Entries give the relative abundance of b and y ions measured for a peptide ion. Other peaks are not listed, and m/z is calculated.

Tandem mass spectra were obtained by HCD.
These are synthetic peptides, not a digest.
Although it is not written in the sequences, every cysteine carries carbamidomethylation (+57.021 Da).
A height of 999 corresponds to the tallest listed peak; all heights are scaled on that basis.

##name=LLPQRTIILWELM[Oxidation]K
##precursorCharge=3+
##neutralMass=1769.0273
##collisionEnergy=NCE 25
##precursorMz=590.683
{772.437, 999} "y12++"
{227.175, 141} "b2"
{722.354, 91} "y5"
{411.763, 60} "b7++"
{355.221, 58} "b6++"
{835.438, 57} "y6"
{822.520, 47} "b7"
{709.436, 41} "b6"
{536.275, 30} "y4"
{948.522, 29} "y7"
{935.604, 22} "b8"
{468.305, 21} "b8++"
{418.223, 21} "y6++"
{407.232, 19} "y3"
{361.681, 17} "y5++"
{294.148, 12} "y2"
{828.979, 11} "y13++"
{147.113, 9} "y1"
{474.765, 7} "y7++"
{1048.688, 6} "b9"
{524.847, 5} "b9++"
{659.881, 4} "y10++"
{608.388, 2} "b5"
{1061.606, 2} "y8"
{617.887, 2} "b10++"
{324.228, 2} "b3"
//

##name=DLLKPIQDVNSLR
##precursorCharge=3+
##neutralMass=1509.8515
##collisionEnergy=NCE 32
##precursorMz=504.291
{489.278, 999} "y4"
{703.373, 786} "y6"
{1041.569, 505} "y9"
{521.288, 437} "y9++"
{229.118, 410} "b2"
{588.346, 351} "y5"
{831.432, 292} "y7"
{923.520, 268} "b8"
{585.336, 240} "y10++"
{375.235, 229} "y3"
{680.434, 161} "b6"
{175.119, 127} "y1"
{641.878, 126} "y11++"
{342.202, 102} "b3"
{944.516, 68} "y8"
{567.350, 50} "b5"
{288.203, 48} "y2"
{808.493, 39} "b7"
{470.297, 30} "b4"
{404.750, 10} "b7++"
{245.143, 9} "y4++"
//

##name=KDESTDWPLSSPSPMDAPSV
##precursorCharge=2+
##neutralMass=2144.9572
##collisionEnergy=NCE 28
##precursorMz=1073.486
{302.171, 999} "y3"
{862.358, 677} "b7"
{900.413, 337} "y9"
{1284.614, 295} "y13"
{716.328, 272} "y7"
{987.445, 218} "y10"
{1246.559, 179} "b11"
{1159.527, 173} "b10"
{373.208, 157} "y4"
{1072.495, 150} "b9"
{676.278, 138} "b6"
{922.904, 72} "b17++"
{205.118, 71} "y2"
{959.411, 48} "b8"
{971.430, 44} "b18++"
{1430.643, 41} "b13"
{887.385, 40} "b16++"
{1074.477, 37} "y11"
{561.251, 34} "b5"
{803.360, 30} "y8"
{118.086, 15} "y1"
//

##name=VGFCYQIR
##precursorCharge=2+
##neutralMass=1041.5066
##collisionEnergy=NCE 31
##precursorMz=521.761
{943.445, 999} "y7"
{739.356, 899} "y5"
{579.325, 651} "y4"
{886.424, 313} "y6"
{443.716, 201} "y6++"
{370.181, 146} "y5++"
{416.262, 140} "y3"
{157.097, 115} "b2"
{175.119, 107} "y1"
{288.203, 85} "y2"
{304.166, 47} "b3"
{464.196, 17} "b4"
{472.226, 12} "y7++"
{755.318, 5} "b6"
{627.260, 4} "b5"
//